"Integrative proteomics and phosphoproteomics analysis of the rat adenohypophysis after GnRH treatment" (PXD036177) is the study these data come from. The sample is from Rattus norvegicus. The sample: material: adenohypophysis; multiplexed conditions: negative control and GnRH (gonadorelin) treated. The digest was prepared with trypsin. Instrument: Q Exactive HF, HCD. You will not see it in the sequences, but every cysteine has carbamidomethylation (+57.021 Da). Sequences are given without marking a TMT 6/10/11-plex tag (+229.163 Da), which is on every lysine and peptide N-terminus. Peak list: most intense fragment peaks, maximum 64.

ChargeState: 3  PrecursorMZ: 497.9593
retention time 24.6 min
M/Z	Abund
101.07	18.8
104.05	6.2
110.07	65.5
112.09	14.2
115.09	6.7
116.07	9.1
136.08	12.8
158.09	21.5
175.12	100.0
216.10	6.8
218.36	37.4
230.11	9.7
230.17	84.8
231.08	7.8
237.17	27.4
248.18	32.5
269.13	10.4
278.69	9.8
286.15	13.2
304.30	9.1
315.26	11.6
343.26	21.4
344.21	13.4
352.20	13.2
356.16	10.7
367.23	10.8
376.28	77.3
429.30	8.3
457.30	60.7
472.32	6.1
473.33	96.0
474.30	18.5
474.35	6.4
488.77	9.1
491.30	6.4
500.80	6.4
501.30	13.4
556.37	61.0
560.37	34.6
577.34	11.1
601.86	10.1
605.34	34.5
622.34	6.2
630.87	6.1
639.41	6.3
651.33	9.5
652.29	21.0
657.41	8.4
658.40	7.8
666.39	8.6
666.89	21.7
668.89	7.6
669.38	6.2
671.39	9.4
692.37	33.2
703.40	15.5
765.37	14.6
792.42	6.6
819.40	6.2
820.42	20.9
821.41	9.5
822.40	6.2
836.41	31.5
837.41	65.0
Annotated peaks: [(376.28, "y1"), (473.33, "y2"), (237.17, "y2^2"), (560.37, "y3"), (344.21, "b1"), (457.30, "b2"), (556.37, "b3"), (703.40, "b4"), (671.39, "y4-NH3"), (639.41, "b4-CH4SO"), (429.30, "a2"), (101.07, "Imm-Q"), (104.05, "Imm-M"), (230.17, "tag ion")]
Candidates, best first:
#1 NIVM(+15.99)TQSPK: high
Modified residues: oxidation on M4 | Chemical formula: C59[13C]8H116N14[15N]2O19S | Calculated monoisotopic mass: 1490.8532 Da | Mass error: +1.9 ppm | Share of listed intensity explained: 38% | Protein: Ig-like domain-containing protein (AABR07060872.1, F1LTN6) | Organism: Rattus norvegicus